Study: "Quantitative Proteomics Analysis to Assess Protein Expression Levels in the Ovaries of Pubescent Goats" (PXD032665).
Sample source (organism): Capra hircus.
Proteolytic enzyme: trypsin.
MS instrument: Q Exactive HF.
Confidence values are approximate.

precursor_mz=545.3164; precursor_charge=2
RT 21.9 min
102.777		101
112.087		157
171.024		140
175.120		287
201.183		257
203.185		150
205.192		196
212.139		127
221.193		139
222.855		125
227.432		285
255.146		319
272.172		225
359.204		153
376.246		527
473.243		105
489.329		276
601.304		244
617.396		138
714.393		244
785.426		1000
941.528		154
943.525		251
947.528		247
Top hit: (itraq8)-ALQNSPR (99%)
Elemental formula: C39[13C]7H80N15[15N]O14 | Theoretical neutral mass: 1088.6245 Da | Precursor error: -5.7 ppm | Explained intensity: 46% | Cleavages seen: 6 of 6 | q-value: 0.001 | Measured neutral mass: 1088.618 Da | Order not fixed by the main ion series: none
Marked peaks: 376.25: b1; 255.15: y2-NH3; 175.12: y1; 489.33: b2; 714.39: y6; 601.30: y5; 272.17: y2; 112.09: immonium R-NH3; 359.20: y3; 617.40: b3; 473.24: y4